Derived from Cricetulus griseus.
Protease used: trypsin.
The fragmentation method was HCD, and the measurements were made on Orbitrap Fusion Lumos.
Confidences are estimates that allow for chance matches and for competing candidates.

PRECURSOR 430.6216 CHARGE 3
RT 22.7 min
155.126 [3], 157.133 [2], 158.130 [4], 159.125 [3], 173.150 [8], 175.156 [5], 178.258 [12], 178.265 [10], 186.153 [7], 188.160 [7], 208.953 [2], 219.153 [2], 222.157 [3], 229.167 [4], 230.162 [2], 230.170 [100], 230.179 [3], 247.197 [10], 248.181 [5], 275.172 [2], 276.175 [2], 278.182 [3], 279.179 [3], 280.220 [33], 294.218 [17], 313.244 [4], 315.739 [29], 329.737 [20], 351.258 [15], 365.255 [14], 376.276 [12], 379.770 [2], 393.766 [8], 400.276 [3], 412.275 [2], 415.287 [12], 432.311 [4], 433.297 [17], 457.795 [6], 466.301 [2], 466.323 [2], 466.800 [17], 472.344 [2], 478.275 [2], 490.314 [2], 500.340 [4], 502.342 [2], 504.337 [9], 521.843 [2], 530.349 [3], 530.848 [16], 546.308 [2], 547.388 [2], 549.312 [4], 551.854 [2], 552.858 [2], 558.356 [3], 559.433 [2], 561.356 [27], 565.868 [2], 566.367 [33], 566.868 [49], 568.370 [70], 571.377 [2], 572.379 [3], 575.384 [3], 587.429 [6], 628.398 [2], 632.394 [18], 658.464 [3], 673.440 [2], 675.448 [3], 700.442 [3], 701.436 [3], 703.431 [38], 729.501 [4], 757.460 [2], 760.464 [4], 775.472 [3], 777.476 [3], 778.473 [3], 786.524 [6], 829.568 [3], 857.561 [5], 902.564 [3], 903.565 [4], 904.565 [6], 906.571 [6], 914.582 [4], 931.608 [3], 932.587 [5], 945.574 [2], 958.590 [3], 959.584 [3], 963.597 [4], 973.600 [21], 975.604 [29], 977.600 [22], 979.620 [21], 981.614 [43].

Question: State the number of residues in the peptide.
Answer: It has 7 residues.

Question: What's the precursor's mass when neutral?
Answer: 1288.843 Da, calculated as (m/z − 1.00728) × 3.

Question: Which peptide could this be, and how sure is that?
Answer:
1) [TMT6plex]-K[TMT6plex]AAGAGK[TMT6plex]: 0.99

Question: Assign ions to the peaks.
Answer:
230.17,cleaved tag
294.22,b1 2+
329.74,b2 2+
365.26,b3 2+
376.28,y1
393.77,b4 2+
415.29,y2-H2O
433.30,y2
457.80,b6 2+
504.34,y3
559.43,a1
561.36,y4
587.43,b1
632.39,y5
658.46,b2
703.43,y6
729.50,b3
786.52,b4
829.57,a5
857.56,b5
914.58,b6